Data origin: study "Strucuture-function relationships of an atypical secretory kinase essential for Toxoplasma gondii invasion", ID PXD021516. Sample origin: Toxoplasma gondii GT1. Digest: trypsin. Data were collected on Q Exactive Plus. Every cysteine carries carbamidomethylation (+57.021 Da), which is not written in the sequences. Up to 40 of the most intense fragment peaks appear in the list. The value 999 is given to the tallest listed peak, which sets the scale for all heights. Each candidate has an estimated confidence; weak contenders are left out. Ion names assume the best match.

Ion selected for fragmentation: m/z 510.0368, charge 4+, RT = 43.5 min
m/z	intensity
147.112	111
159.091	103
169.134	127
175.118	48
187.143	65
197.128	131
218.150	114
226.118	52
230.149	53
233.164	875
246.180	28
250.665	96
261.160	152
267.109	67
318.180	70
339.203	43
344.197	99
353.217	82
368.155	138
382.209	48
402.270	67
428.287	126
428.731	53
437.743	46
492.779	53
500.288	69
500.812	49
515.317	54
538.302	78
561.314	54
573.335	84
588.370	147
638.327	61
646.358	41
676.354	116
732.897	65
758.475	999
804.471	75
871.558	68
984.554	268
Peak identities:
147.112,y1
218.150,y2
230.149,b2
339.203,internal PQI
344.197,internal PVF
368.155,internal TEH
428.287,y4
492.779,y9++
515.317,y5
561.314,y10++
573.335,b5
646.358,y6
676.354,y12++
732.897,y13++
984.554,y9
Call: TKPVFITEHPQIMSPLAK
Confidence: very strong, 99%
Cleavages seen: 10 of 17 | Source protein: Lysine--tRNA ligase (TGGT1_205710, A0A125YM18) | Measured neutral mass: 2036.118 Da | Residues whose order the peaks leave open: T1-K2, P3-F5, T7-E8, P10-I12, P15-L16